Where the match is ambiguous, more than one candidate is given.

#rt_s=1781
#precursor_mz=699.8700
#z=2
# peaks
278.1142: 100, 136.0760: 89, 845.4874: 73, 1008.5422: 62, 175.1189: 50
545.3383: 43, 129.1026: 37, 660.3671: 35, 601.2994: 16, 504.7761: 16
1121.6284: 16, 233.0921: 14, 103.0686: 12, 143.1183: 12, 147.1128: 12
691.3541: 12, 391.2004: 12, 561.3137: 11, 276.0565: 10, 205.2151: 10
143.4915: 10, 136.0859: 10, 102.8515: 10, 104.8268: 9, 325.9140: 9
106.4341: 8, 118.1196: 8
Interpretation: YNLYGKDIKER
Chance of being right: 99%
Modified residues: none
Intensity explained: 73%
Residues the ladder does not order: Y1-N2, G5-K6, I8-E10
What each peak is:
  136.08 Imm-Y
  175.12 y1
  278.11 b2
  391.20 b3
  504.78 y8++
  545.34 y4
  561.31 y9++
  660.37 y5
  691.35 p-NH3++
  845.49 y7
  1008.54 y8
  1121.63 y9

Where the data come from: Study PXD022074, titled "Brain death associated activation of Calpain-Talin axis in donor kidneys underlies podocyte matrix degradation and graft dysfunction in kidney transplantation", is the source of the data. The sample was prepared from Homo sapiens. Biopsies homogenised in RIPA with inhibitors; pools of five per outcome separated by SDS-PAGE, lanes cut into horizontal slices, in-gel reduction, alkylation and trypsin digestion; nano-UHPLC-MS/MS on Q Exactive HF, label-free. Recorded for this sample: run type: fraction series; material: kidney cortex biopsy, pooled; fraction: gel slice 19. Proteolysis: trypsin. The experiment used Q Exactive HF as its mass spectrometer.